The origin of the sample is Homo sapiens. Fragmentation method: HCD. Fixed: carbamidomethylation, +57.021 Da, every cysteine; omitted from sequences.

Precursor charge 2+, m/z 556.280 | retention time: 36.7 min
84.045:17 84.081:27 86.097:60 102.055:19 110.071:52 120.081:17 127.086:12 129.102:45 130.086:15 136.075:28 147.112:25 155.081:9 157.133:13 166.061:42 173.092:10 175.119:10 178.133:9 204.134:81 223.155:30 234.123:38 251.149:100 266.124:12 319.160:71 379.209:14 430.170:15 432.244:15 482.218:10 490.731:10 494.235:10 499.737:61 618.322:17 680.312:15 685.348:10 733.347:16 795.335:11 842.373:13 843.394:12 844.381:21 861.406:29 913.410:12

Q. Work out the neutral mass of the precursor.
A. Subtract 1.00728 from the m/z and multiply the result by 2: 1110.545 Da.

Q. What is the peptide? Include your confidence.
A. LHQDWLN(+0.98)GK - very strong

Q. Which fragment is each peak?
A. imm(Q-NH3) at 84.045; imm(K-NH3) at 84.081; imm(L/I) at 86.097; imm(H) at 110.071; y1-H2O at 129.102; y1-NH3 at 130.086; y1 at 147.112; y2 at 204.134; a2 at 223.155; b2 at 251.149; internal HQ at 266.124; y3 at 319.160; b3 at 379.209; internal QDW at 430.170; y4 at 432.244; y8-H2O 2+ at 490.731; b4 at 494.235; y8 2+ at 499.737; y5 at 618.322; b5 at 680.312; y6 at 733.347; y7-H2O at 843.394; y7-NH3 at 844.381; y7 at 861.406

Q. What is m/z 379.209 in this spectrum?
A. At m/z 379.209: b3, corresponding to the first 3 residues (LHQ), charge 1+.

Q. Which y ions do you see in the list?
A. y1, y2, y3, y4, y5, y6, y7 and y8.